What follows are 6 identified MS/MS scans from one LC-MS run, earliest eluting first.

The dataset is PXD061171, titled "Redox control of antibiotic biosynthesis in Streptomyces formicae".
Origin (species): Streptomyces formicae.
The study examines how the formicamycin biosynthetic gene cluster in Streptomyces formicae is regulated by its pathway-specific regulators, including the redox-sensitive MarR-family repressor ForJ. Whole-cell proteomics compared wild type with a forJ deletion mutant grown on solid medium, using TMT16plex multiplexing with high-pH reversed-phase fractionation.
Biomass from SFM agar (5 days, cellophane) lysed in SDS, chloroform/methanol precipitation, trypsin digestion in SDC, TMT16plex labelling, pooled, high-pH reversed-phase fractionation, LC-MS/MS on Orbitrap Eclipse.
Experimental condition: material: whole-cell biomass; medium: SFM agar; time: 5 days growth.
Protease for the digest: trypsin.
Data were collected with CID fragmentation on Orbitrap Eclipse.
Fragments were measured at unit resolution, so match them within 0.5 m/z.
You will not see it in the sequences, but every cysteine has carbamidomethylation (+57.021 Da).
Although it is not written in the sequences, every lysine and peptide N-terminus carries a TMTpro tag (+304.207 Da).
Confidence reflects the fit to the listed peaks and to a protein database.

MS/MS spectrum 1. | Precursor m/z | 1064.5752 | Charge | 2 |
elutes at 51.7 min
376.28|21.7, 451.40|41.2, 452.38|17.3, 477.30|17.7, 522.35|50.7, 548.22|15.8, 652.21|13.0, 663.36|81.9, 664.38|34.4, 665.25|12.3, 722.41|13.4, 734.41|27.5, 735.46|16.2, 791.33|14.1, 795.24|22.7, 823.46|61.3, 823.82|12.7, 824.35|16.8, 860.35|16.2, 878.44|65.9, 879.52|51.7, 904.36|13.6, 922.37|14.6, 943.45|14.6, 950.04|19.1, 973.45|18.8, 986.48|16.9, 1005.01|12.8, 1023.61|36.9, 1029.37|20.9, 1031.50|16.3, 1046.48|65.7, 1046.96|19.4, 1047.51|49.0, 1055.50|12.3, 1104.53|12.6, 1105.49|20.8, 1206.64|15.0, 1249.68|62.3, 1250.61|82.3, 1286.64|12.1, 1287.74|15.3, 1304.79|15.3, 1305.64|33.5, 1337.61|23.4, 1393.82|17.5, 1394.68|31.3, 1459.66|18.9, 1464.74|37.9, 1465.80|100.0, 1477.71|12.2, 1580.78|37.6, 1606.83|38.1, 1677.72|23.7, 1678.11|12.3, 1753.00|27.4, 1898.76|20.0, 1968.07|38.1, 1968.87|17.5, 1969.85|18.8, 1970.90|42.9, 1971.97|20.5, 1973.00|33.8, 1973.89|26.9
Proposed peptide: ATADAGSPETVTAEAK as its M+1 isotope
Certainty: confident, 99%
Chemical formula: C78[13C]14H153N19[15N]4O33
Ions assigned:
376.28|21.7 b1, 451.40|41.2 y1, 452.38|17.3 y1 M+1, 477.30|17.7 b2, 522.35|50.7 y2, 548.22|15.8 b3, 652.21|13.0 ?, 663.36|81.9 b4, 664.38|34.4 b4 M+1, 665.25|12.3 ?, 722.41|13.4 y4, 734.41|27.5 b5, 735.46|16.2 b5 M+1, 791.33|14.1 b6, 795.24|22.7 ?, 823.46|61.3 y5, 823.82|12.7 ?, 824.35|16.8 ?, 860.35|16.2 b7-H2O, 878.44|65.9 b7, 879.52|51.7 ?, 904.36|13.6 ?, 922.37|14.6 ?, 943.45|14.6 ?, 950.04|19.1 ?, 973.45|18.8 ?, 986.48|16.9 ?, 1005.01|12.8 ?, 1023.61|36.9 y7, 1029.37|20.9 ?, 1031.50|16.3 ?, 1046.48|65.7 ?, 1046.96|19.4 ?, 1047.51|49.0 ?, 1055.50|12.3 ?, 1104.53|12.6 b9, 1105.49|20.8 ?, 1206.64|15.0 ?, 1249.68|62.3 y9, 1250.61|82.3 ?, 1286.64|12.1 b11-H2O, 1287.74|15.3 ?, 1304.79|15.3 b11, 1305.64|33.5 ?, 1337.61|23.4 ?, 1393.82|17.5 y11, 1394.68|31.3 ?, 1459.66|18.9 ?, 1464.74|37.9 y12, 1465.80|100.0 ?, 1477.71|12.2 ?, 1580.78|37.6 ?, 1606.83|38.1 ?, 1677.72|23.7 ?, 1678.11|12.3 ?, 1753.00|27.4 ?, 1898.76|20.0 ?, 1968.07|38.1 ?, 1968.87|17.5 ?, 1969.85|18.8 ?, 1970.90|42.9 ?, 1971.97|20.5 ?, 1973.00|33.8 ?, 1973.89|26.9 ?

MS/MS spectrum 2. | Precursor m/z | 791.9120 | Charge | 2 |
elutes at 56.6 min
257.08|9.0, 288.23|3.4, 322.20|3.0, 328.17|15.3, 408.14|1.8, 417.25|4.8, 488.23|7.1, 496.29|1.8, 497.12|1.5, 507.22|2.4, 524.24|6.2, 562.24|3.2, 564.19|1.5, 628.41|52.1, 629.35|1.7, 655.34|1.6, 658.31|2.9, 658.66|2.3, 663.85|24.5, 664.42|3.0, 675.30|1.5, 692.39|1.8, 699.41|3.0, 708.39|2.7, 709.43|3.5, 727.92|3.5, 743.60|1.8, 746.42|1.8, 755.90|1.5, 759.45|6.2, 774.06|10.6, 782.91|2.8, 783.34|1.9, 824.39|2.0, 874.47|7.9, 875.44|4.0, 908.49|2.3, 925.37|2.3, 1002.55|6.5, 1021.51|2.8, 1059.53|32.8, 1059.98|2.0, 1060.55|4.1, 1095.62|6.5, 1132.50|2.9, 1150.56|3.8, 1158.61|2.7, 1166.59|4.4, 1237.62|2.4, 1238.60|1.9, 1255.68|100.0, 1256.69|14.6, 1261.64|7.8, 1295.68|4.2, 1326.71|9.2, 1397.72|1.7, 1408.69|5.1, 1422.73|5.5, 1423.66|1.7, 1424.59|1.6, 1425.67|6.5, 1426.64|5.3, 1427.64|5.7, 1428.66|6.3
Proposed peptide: QELAEQEEFR
Certainty: probable, 85%
Other candidates: other [unlikely, 15%]
Chemical formula: C62[13C]7H108N16[15N]2O24
Ions assigned:
257.08|9.0 ?, 288.23|3.4 ?, 322.20|3.0 y2, 328.17|15.3 ?, 408.14|1.8 ?, 417.25|4.8 ?, 488.23|7.1 ?, 496.29|1.8 ?, 497.12|1.5 ?, 507.22|2.4 ?, 524.24|6.2 ?, 562.24|3.2 ?, 564.19|1.5 ?, 628.41|52.1 ?, 629.35|1.7 ?, 655.34|1.6 ?, 658.31|2.9 b3-NH3, 658.66|2.3 ?, 663.85|24.5 ?, 664.42|3.0 ?, 675.30|1.5 ?, 692.39|1.8 ?, 699.41|3.0 ?, 708.39|2.7 y5, 709.43|3.5 ?, 727.92|3.5 ?, 743.60|1.8 ?, 746.42|1.8 ?, 755.90|1.5 ?, 759.45|6.2 ?, 774.06|10.6 ?, 782.91|2.8 p-H2O++, 783.34|1.9 ?, 824.39|2.0 ?, 874.47|7.9 ?, 875.44|4.0 ?, 908.49|2.3 y7, 925.37|2.3 ?, 1002.55|6.5 ?, 1021.51|2.8 y8, 1059.53|32.8 ?, 1059.98|2.0 ?, 1060.55|4.1 ?, 1095.62|6.5 ?, 1132.50|2.9 ?, 1150.56|3.8 y9, 1158.61|2.7 ?, 1166.59|4.4 ?, 1237.62|2.4 ?, 1238.60|1.9 ?, 1255.68|100.0 ?, 1256.69|14.6 ?, 1261.64|7.8 b8, 1295.68|4.2 ?, 1326.71|9.2 ?, 1397.72|1.7 ?, 1408.69|5.1 b9, 1422.73|5.5 ?, 1423.66|1.7 ?, 1424.59|1.6 ?, 1425.67|6.5 ?, 1426.64|5.3 ?, 1427.64|5.7 ?, 1428.66|6.3 ?

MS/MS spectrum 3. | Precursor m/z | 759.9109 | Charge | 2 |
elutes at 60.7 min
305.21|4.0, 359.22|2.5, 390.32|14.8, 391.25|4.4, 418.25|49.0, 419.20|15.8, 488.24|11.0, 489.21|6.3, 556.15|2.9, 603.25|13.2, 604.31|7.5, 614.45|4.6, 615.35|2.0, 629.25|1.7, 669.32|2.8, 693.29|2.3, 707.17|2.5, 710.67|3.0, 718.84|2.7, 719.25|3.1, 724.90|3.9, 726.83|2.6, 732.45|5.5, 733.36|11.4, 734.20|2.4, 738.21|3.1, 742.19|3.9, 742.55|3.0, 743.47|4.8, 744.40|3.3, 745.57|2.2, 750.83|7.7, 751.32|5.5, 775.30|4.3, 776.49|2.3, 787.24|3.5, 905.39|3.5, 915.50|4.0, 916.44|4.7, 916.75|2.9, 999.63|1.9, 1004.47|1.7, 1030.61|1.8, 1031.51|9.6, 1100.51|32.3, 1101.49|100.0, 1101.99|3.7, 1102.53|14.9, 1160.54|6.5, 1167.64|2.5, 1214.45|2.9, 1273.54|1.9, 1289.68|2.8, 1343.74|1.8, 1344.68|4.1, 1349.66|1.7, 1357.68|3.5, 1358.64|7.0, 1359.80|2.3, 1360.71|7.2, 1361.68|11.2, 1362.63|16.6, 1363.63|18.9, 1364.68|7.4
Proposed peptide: IPVEGDDEIAR as its M+1 isotope
Certainty: confident, 99%
Chemical formula: C59[13C]7H109N15[15N]2O23
Ions assigned:
305.21|4.0 ?, 359.22|2.5 y3, 390.32|14.8 a1, 391.25|4.4 ?, 418.25|49.0 b1, 419.20|15.8 b1 M+1, 488.24|11.0 y4, 489.21|6.3 ?, 556.15|2.9 ?, 603.25|13.2 y5, 604.31|7.5 ?, 614.45|4.6 b3, 615.35|2.0 b3 M+1, 629.25|1.7 ?, 669.32|2.8 ?, 693.29|2.3 ?, 707.17|2.5 ?, 710.67|3.0 ?, 718.84|2.7 ?, 719.25|3.1 ?, 724.90|3.9 ?, 726.83|2.6 ?, 732.45|5.5 ?, 733.36|11.4 ?, 734.20|2.4 ?, 738.21|3.1 ?, 742.19|3.9 ?, 742.55|3.0 ?, 743.47|4.8 b4, 744.40|3.3 ?, 745.57|2.2 ?, 750.83|7.7 ?, 751.32|5.5 ?, 775.30|4.3 y7, 776.49|2.3 y7 M+1, 787.24|3.5 ?, 905.39|3.5 ?, 915.50|4.0 b6, 916.44|4.7 ?, 916.75|2.9 ?, 999.63|1.9 ?, 1004.47|1.7 ?, 1030.61|1.8 b7, 1031.51|9.6 ?, 1100.51|32.3 y10, 1101.49|100.0 ?, 1101.99|3.7 ?, 1102.53|14.9 ?, 1160.54|6.5 ?, 1167.64|2.5 ?, 1214.45|2.9 ?, 1273.54|1.9 ?, 1289.68|2.8 ?, 1343.74|1.8 b10, 1344.68|4.1 ?, 1349.66|1.7 ?, 1357.68|3.5 ?, 1358.64|7.0 ?, 1359.80|2.3 ?, 1360.71|7.2 ?, 1361.68|11.2 ?, 1362.63|16.6 ?, 1363.63|18.9 ?, 1364.68|7.4 ?

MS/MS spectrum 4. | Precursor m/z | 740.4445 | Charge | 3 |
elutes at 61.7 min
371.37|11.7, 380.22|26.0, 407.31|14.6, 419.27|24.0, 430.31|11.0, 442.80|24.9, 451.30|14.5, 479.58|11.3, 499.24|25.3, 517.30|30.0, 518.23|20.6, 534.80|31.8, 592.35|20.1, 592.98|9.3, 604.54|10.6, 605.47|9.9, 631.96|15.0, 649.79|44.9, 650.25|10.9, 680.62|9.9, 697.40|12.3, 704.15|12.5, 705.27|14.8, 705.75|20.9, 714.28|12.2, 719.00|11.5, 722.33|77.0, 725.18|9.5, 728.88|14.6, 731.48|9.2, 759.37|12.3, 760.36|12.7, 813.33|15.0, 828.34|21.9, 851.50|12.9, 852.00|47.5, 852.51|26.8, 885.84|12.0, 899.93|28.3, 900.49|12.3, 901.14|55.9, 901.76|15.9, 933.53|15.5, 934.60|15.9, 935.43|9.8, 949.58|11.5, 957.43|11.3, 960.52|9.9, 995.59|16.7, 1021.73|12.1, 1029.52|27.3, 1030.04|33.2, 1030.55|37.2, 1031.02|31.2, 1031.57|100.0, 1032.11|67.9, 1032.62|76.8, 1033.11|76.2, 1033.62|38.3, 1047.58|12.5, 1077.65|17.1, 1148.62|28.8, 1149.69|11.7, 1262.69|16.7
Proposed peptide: NPGSVVVLAQKPSTGR as its M+1 isotope
Certainty: confident, 99%
Chemical formula: C85[13C]14H170N24[15N]4O28
Ions assigned:
371.37|11.7 ?, 380.22|26.0 ?, 407.31|14.6 ?, 419.27|24.0 b1, 430.31|11.0 ?, 442.80|24.9 ?, 451.30|14.5 ?, 479.58|11.3 ?, 499.24|25.3 b2-NH3 or y5-H2O, 517.30|30.0 y5, 518.23|20.6 ?, 534.80|31.8 ?, 592.35|20.1 ?, 592.98|9.3 ?, 604.54|10.6 ?, 605.47|9.9 ?, 631.96|15.0 ?, 649.79|44.9 ?, 650.25|10.9 ?, 680.62|9.9 ?, 697.40|12.3 ?, 704.15|12.5 ?, 705.27|14.8 ?, 705.75|20.9 ?, 714.28|12.2 ?, 719.00|11.5 ?, 722.33|77.0 ?, 725.18|9.5 ?, 728.88|14.6 ?, 731.48|9.2 ?, 759.37|12.3 b5, 760.36|12.7 ?, 813.33|15.0 ?, 828.34|21.9 ?, 851.50|12.9 b11++, 852.00|47.5 ?, 852.51|26.8 y14++, 885.84|12.0 ?, 899.93|28.3 ?, 900.49|12.3 y15++ or b12++, 901.14|55.9 ?, 901.76|15.9 ?, 933.53|15.5 ?, 934.60|15.9 ?, 935.43|9.8 ?, 949.58|11.5 y6, 957.43|11.3 b7, 960.52|9.9 ?, 995.59|16.7 ?, 1021.73|12.1 ?, 1029.52|27.3 ?, 1030.04|33.2 ?, 1030.55|37.2 ?, 1031.02|31.2 ?, 1031.57|100.0 ?, 1032.11|67.9 ?, 1032.62|76.8 ?, 1033.11|76.2 ?, 1033.62|38.3 ?, 1047.58|12.5 ?, 1077.65|17.1 y7, 1148.62|28.8 y8, 1149.69|11.7 y8 M+1, 1262.69|16.7 ?

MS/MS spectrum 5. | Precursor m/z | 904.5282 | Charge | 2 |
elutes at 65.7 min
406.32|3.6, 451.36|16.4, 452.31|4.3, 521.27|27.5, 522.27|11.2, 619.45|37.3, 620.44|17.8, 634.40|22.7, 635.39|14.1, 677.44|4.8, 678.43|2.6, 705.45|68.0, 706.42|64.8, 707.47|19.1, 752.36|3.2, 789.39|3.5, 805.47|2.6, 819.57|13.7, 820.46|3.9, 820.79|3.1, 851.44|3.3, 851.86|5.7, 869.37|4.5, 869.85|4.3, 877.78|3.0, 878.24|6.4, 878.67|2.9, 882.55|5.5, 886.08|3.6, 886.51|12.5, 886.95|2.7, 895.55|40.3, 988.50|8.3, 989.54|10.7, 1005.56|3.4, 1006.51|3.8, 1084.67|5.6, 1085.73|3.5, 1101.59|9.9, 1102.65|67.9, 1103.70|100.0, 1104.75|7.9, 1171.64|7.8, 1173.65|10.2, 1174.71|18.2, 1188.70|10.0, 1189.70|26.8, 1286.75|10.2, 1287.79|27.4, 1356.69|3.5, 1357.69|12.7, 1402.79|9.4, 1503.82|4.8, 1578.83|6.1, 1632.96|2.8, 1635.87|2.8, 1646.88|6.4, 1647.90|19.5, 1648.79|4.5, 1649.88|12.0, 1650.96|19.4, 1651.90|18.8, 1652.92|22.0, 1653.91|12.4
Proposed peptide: TDLAPGELSPAK as its M+1 isotope
Certainty: confident, 99%
Chemical formula: C68[13C]14H137N15[15N]4O25
Ions assigned:
406.32|3.6 b1, 451.36|16.4 y1, 452.31|4.3 y1 M+1, 521.27|27.5 b2, 522.27|11.2 ?, 619.45|37.3 y3, 620.44|17.8 y3 M+1, 634.40|22.7 b3, 635.39|14.1 ?, 677.44|4.8 a4, 678.43|2.6 ?, 705.45|68.0 b4, 706.42|64.8 ?, 707.47|19.1 ?, 752.36|3.2 ?, 789.39|3.5 ?, 805.47|2.6 ?, 819.57|13.7 y5, 820.46|3.9 y5 M+1, 820.79|3.1 ?, 851.44|3.3 ?, 851.86|5.7 ?, 869.37|4.5 ?, 869.85|4.3 ?, 877.78|3.0 ?, 878.24|6.4 ?, 878.67|2.9 ?, 882.55|5.5 ?, 886.08|3.6 ?, 886.51|12.5 ?, 886.95|2.7 ?, 895.55|40.3 ?, 988.50|8.3 b7, 989.54|10.7 ?, 1005.56|3.4 y7, 1006.51|3.8 ?, 1084.67|5.6 y8-H2O, 1085.73|3.5 ?, 1101.59|9.9 b8, 1102.65|67.9 y8, 1103.70|100.0 ?, 1104.75|7.9 ?, 1171.64|7.8 b9-NH3, 1173.65|10.2 y9, 1174.71|18.2 ?, 1188.70|10.0 b9, 1189.70|26.8 ?, 1286.75|10.2 y10, 1287.79|27.4 ?, 1356.69|3.5 b11, 1357.69|12.7 ?, 1402.79|9.4 ?, 1503.82|4.8 ?, 1578.83|6.1 ?, 1632.96|2.8 ?, 1635.87|2.8 ?, 1646.88|6.4 ?, 1647.90|19.5 ?, 1648.79|4.5 ?, 1649.88|12.0 ?, 1650.96|19.4 ?, 1651.90|18.8 ?, 1652.92|22.0 ?, 1653.91|12.4 ?

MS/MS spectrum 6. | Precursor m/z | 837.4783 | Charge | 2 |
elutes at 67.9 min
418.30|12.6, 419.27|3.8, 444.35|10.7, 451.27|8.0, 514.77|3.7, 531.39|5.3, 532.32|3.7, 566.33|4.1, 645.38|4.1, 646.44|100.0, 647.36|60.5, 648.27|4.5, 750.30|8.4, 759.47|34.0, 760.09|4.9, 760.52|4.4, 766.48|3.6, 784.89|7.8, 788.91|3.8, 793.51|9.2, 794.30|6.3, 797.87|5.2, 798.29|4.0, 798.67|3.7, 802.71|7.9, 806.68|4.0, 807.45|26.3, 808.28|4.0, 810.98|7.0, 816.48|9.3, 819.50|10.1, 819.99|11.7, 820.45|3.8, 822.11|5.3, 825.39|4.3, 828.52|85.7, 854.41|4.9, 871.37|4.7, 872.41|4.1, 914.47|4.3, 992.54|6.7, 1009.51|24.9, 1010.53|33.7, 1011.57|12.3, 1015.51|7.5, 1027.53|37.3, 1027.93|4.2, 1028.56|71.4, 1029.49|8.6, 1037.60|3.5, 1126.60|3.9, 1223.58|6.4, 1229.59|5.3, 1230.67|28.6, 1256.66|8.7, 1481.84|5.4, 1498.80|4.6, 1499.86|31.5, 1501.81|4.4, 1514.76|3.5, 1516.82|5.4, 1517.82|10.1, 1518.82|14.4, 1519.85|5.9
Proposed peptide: ILDFPHSDLRR as its M+1 isotope
Certainty: confident, 99%
Chemical formula: C69[13C]7H122N20[15N]2O20
Ions assigned:
418.30|12.6 b1, 419.27|3.8 b1 M+1, 444.35|10.7 y3, 451.27|8.0 ?, 514.77|3.7 ?, 531.39|5.3 b2, 532.32|3.7 ?, 566.33|4.1 ?, 645.38|4.1 ?, 646.44|100.0 y5 or b3, 647.36|60.5 ?, 648.27|4.5 ?, 750.30|8.4 ?, 759.47|34.0 ?, 760.09|4.9 ?, 760.52|4.4 ?, 766.48|3.6 y6-NH3, 784.89|7.8 ?, 788.91|3.8 ?, 793.51|9.2 b4, 794.30|6.3 ?, 797.87|5.2 ?, 798.29|4.0 ?, 798.67|3.7 ?, 802.71|7.9 ?, 806.68|4.0 ?, 807.45|26.3 ?, 808.28|4.0 ?, 810.98|7.0 ?, 816.48|9.3 ?, 819.50|10.1 ?, 819.99|11.7 ?, 820.45|3.8 ?, 822.11|5.3 ?, 825.39|4.3 ?, 828.52|85.7 ?, 854.41|4.9 ?, 871.37|4.7 ?, 872.41|4.1 ?, 914.47|4.3 ?, 992.54|6.7 ?, 1009.51|24.9 b6-H2O or y8-H2O, 1010.53|33.7 y8-NH3, 1011.57|12.3 y8-NH3 M+1, 1015.51|7.5 ?, 1027.53|37.3 y8, 1027.93|4.2 ?, 1028.56|71.4 ?, 1029.49|8.6 ?, 1037.60|3.5 ?, 1126.60|3.9 ?, 1223.58|6.4 ?, 1229.59|5.3 b8, 1230.67|28.6 ?, 1256.66|8.7 ?, 1481.84|5.4 b10-NH3, 1498.80|4.6 b10, 1499.86|31.5 ?, 1501.81|4.4 ?, 1514.76|3.5 ?, 1516.82|5.4 ?, 1517.82|10.1 ?, 1518.82|14.4 ?, 1519.85|5.9 ?